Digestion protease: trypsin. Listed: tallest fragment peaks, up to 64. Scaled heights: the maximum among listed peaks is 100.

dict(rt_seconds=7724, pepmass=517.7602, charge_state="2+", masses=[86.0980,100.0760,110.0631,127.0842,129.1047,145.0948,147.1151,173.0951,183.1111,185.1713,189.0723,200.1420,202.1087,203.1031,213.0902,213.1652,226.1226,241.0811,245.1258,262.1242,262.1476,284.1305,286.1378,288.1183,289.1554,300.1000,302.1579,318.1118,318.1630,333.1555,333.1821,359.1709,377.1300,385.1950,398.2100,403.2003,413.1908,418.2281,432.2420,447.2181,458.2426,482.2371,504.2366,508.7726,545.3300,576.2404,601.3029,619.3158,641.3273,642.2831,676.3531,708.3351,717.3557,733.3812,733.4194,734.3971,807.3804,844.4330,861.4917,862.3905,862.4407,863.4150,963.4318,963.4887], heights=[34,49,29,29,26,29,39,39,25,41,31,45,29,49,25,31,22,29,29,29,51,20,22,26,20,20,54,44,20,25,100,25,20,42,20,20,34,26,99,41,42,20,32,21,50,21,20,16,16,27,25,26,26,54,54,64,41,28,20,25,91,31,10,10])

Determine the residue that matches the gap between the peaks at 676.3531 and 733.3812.
Spacing 57.0281 -> glycine (G), residue mass 57.0215.

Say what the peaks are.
[(333.1821, "y_3"), (432.2420, "y_4"), (862.4407, "y_8"), (302.1579, "GMI internal"), (733.3812, "y_7"), (262.1476, "y_2"), (545.3300, "y_5"), (318.1118, "EGM internal"), (147.1151, "y_1"), (173.0951, "b_2"), (86.0980, "immonium L/I"), (145.0948, "a_2"), (844.4330, "y_8-H2O"), (129.1047, "y_1-H2O"), (288.1183, "TEG internal"), (359.1709, "b_4"), (676.3531, "y_6"), (286.1378, "VAD internal"), (508.7726, "precursor-H2O^2"), (284.1305, "b_3-H2O"), (300.1000, "EGM-H2O internal"), (482.2371, "y_9^2"), (963.4887, "y_9")]

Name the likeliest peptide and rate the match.
ATEGMIVADK - 0.90

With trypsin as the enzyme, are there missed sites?
It has none.

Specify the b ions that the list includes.
b2 and b4.

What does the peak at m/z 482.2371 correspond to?
m/z 482.2371 represents y_9^2, namely the last 9 residues (TEGMIVADK), charge 2+.

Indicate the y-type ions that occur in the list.
y1, y2, y3, y4, y5, y6, y7, y8 and y9.